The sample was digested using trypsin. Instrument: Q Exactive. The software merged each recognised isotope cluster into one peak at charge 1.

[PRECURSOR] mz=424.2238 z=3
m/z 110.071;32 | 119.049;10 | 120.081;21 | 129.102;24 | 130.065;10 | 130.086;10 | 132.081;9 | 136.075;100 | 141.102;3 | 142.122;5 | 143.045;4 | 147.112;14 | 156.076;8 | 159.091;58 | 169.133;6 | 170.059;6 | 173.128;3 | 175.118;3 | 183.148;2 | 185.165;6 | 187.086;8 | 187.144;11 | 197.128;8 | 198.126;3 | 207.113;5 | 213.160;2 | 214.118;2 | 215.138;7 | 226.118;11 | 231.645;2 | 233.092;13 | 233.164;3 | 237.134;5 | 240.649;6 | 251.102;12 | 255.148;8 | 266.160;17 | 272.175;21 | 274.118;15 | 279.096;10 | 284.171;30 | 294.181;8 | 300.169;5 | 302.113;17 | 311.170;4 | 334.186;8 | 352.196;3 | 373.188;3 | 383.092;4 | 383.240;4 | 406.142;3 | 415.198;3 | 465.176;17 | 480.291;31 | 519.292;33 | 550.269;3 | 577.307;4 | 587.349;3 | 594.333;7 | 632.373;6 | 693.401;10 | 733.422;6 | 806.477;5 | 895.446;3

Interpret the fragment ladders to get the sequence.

At charge 3+, a precursor m/z of 424.2238 gives a neutral mass of 1269.650 Da.

y ladder (C-terminus first), start = water + proton (19.018):
y1 147.112: +128.094 = K
y2 284.171: +137.059 = H
y3 383.240: +99.069 = V
y4 480.291: +97.051 = P
y5 594.333: +114.042 = N
y6 693.401: +99.068 = V
From the last y ion up to MH+: 577.26 = a gap, left open

Reading the b ions from the N-terminus, with a proton (1.007) as the start:
b2 279.096: +278.089 = a gap that may be D + Y, or M + M(+15.99) (this step gives no order)
b3 465.176: +186.080 = W

The complement of y 693.401 lies 113.09 from b 465.176: L/I

These singly charged ions give only part of the sequence: <278.089>WLVNPVHK. L = Leu or Ile.

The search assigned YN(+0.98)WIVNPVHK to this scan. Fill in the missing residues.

278.089 = YN(+0.98) (calculated 278.090)
Whole peptide: calculated 1269.651 Da, measured 1269.650.

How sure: 0.98
Interpreted peaks:
  110.071 imm H
  129.102 y1-H2O+
  130.086 y1-NH3+
  136.075 imm Y
  147.112 y1+
  159.091 imm W
  169.133 internal PV-CO
  185.165 internal IV-CO
  197.128 internal PV
  213.160 internal IV
  214.118 internal VN
  237.134 internal VH
  240.649 y4++
  251.102 a2+
  266.160 y2-H2O+
  272.175 internal WI-CO
  274.118 internal N(+0.98)W-CO
  279.096 b2+
  284.171 y2+
  300.169 internal WI
  302.113 internal N(+0.98)W
  311.170 internal VNP
  334.186 internal PVH
  383.240 y3+
  415.198 internal N(+0.98)WI
  465.176 b3+
  480.291 y4+
  577.307 y5-NH3+
  594.333 y5+
  693.401 y6+